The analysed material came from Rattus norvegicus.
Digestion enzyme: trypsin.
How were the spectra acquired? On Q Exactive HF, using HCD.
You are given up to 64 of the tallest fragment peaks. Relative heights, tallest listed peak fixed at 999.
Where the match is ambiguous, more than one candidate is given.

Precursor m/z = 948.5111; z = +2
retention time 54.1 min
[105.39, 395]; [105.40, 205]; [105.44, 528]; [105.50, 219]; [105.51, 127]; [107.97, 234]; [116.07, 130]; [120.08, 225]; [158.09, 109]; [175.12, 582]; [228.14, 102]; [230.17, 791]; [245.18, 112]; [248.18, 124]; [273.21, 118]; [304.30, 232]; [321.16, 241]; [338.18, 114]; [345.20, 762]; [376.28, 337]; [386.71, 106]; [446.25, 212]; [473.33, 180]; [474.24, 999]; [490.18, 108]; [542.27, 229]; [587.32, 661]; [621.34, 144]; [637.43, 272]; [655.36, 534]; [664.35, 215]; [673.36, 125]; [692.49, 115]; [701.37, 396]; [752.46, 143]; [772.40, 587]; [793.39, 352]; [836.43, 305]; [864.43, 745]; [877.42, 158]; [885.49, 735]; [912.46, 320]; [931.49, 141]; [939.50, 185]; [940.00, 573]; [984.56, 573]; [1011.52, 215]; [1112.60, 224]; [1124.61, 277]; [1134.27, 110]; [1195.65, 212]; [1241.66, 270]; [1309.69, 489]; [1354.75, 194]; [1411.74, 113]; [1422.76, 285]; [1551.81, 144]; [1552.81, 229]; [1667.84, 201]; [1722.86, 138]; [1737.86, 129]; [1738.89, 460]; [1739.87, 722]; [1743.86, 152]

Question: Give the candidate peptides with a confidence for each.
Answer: (+229.16)-DEINALVQELGFYR [99%]

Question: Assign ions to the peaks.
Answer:
120.08,immonium F
158.09,y1-17
175.12,y1
228.14,internal-IN
230.17,tag ion
321.16,y2-17
338.18,y2
345.20,b1
446.25,a2
474.24,b2
542.27,y4
587.32,b3
655.36,y5
701.37,b4
772.40,b5
885.49,b6
912.46,y7
939.50,precursor-18^2
940.00,precursor-17^2
984.56,b7
1011.52,y8
1112.60,b8
1124.61,y9
1195.65,y10
1241.66,b9
1309.69,y11
1354.75,b10
1411.74,b11
1422.76,y12
1551.81,y13
1552.81,y13 iso1

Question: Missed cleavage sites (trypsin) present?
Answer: No missed cleavages.

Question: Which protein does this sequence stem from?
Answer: Selenoprotein M (Selenom, A0A0G2JZZ4), residues 102 to 115; the same sequence is also encoded elsewhere (other genes: 1).

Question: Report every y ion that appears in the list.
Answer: y1, y2, y4, y5, y7, y8, y9, y10, y11, y12 and y13.

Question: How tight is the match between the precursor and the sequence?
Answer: Theoretical m/z 948.5069; mass error +4.5 ppm.